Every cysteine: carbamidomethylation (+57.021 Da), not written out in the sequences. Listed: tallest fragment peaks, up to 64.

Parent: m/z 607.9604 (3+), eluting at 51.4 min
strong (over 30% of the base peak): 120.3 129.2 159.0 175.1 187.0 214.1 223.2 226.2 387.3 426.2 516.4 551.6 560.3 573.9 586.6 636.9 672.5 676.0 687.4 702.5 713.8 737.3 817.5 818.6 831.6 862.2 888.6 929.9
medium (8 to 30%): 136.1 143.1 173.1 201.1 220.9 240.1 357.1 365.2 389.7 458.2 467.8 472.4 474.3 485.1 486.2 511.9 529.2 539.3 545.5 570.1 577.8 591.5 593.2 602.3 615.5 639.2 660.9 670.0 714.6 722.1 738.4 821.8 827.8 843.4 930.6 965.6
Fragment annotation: y4 (516.4), y7 (817.5), b6 (687.4), y6 (702.5), y1 (175.1), y3 (387.3), y8 (888.6), y5 (615.5), imm(Y) (136.1), b8^2 (467.8), p-18^3 (602.3)
ID: YHAAMISCADSVEIVR, probability 99%
Elemental formula: C77H124N22O25S2 | Precursor mass error: +2.4 ppm | Bonds covered: 8 of 15 | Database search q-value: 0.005 | Taxon: Methylorubrum extorquens | Observed mass: 1820.859 Da | Order not shown by the fragments: Y1-I6, S7-C8, I14-V15

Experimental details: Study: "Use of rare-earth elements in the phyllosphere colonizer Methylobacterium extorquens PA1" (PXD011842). The sample was obtained from Methylorubrum extorquens PA1. Experimental condition: strain: PA1; material: bacterial cells. The peptides come from proteins digested with trypsin. Instrument and fragmentation method: Orbitrap Fusion, HCD. MS2 resolution: low (0.5 m/z tolerance).